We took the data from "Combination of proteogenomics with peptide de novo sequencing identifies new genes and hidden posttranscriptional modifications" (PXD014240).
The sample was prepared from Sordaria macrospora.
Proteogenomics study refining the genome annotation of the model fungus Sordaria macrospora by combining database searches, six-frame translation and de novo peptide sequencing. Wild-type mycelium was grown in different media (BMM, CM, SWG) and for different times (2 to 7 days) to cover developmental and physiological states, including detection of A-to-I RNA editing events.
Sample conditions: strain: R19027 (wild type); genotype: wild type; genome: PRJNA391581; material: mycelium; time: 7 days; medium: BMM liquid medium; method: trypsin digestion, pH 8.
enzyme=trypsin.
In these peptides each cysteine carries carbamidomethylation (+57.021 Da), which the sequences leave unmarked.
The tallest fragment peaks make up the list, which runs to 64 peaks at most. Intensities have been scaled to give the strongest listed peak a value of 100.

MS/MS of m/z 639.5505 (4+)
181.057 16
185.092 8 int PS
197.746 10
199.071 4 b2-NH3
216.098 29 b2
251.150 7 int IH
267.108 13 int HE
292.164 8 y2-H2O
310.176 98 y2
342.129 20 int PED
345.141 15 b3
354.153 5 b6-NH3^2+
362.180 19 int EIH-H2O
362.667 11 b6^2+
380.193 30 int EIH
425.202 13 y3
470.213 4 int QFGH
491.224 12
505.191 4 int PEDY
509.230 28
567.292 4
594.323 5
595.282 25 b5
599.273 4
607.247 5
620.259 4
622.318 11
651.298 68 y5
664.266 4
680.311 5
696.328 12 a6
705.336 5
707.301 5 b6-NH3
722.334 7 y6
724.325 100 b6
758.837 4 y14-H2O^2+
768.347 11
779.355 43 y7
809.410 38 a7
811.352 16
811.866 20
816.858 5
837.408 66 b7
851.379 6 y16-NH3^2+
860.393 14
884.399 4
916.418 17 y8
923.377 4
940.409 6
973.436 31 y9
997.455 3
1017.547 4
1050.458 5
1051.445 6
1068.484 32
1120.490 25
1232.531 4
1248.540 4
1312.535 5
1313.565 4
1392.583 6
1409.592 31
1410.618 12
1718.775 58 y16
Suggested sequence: SQEIHEIPSGTQQFGHGAPEDYK (99%)
Mods: none | Formula: C111H163N31O39 | Theoretical neutral mass: 2554.1724 Da | Mass error: +0.2 ppm | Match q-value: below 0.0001 | From protein: Peptidase C14 caspase domain-containing protein (SMACR_00281, A0A8S9A945) | Location: 137-159 | Measured neutral mass: 2554.173 Da | Residues the ladder does not order: S1-Q2, I4-H5, P8-F14, P19-E20, Y22-K23